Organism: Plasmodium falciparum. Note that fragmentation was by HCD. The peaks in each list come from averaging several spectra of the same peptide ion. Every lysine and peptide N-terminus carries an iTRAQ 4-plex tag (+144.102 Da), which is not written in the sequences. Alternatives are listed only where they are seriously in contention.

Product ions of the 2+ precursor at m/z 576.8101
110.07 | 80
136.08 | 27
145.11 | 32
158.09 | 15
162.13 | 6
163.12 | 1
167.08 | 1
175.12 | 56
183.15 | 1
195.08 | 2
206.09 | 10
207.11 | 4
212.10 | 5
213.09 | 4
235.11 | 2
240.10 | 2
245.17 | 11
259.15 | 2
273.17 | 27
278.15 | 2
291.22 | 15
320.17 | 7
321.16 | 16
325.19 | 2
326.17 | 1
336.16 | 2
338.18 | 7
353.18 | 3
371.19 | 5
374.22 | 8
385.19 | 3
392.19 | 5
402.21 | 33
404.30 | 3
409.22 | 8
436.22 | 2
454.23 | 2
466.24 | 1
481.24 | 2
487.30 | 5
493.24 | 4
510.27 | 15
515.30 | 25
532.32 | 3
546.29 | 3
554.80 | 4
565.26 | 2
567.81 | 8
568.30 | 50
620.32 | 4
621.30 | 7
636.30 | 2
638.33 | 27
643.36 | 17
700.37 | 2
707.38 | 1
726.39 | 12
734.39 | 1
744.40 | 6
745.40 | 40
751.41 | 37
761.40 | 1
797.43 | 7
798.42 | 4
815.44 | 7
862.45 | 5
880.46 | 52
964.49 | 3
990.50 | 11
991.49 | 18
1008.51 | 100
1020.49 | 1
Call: QEIQTAYR - 99%
Mods: only the fixed ones; Theoretical neutral mass: 1151.6057 Da; Backbone bonds with an ion: 7 of 7; Order taken from the database: none
Fragment ions: 175.12 (y1), 338.18 (y2), 409.22 (y3), 510.27 (y4), 638.33 (y5), 751.41 (y6), 880.46 (y7), 273.17 (b1), 402.21 (b2), 515.30 (b3), 643.36 (b4), 744.40 (b5), 815.44 (b6), 158.09 (y1-NH3), 320.17 (y2-H2O), 321.16 (y2-NH3), 392.19 (y3-NH3), 493.24 (y4-NH3), 620.32 (y5-H2O), 621.30 (y5-NH3), 734.39 (y6-NH3), 862.45 (y7-H2O), 385.19 (b2-NH3), 726.39 (b5-H2O), 797.43 (b6-H2O), 245.17 (a1), 374.22 (a2), 487.30 (a3), 567.81 (parent-H2O 2+), 568.30 (parent-NH3 2+), 207.11 (int. AY-CO), 235.11 (int. AY), 336.16 (int. TAY), 353.18 (int. EIQ-H2O), 371.19 (int. EIQ), 136.08 (Y immonium), 145.11 (cleaved tag), 798.42 (b6-H2O isotope)